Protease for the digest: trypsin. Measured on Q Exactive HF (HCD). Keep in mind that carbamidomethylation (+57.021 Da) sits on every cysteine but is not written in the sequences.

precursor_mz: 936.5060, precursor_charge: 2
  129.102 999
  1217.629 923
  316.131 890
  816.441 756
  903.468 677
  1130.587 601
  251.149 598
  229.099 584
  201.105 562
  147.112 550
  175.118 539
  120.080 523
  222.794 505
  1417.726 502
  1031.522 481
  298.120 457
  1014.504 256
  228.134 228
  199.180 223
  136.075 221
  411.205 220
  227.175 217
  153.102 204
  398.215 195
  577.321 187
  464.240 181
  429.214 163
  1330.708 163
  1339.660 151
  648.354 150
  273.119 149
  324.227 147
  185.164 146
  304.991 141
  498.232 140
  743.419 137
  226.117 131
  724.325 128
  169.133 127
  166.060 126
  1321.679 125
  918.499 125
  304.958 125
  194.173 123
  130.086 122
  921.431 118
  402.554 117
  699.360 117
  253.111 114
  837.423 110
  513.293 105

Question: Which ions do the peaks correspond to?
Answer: 129.102: y1-H2O; 130.086: y1-NH3; 147.112: y1; 199.180: a2; 227.175: b2; 298.120: PMS-H2O internal; 316.131: PMS internal; 324.227: b3; 429.214: LPMS internal; 464.240: y4; 577.321: y5; 648.354: y6; 816.441: y8; 903.468: y9; 1014.504: y10-NH3; 1031.522: y10; 1130.587: y11; 1217.629: y12; 1330.708: y13; 1417.726: y14

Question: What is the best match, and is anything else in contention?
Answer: LLPMSLSVQSPAALSTEK - 0.99

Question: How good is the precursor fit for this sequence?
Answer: Calculated m/z 936.5110 implies an error of -5.3 ppm.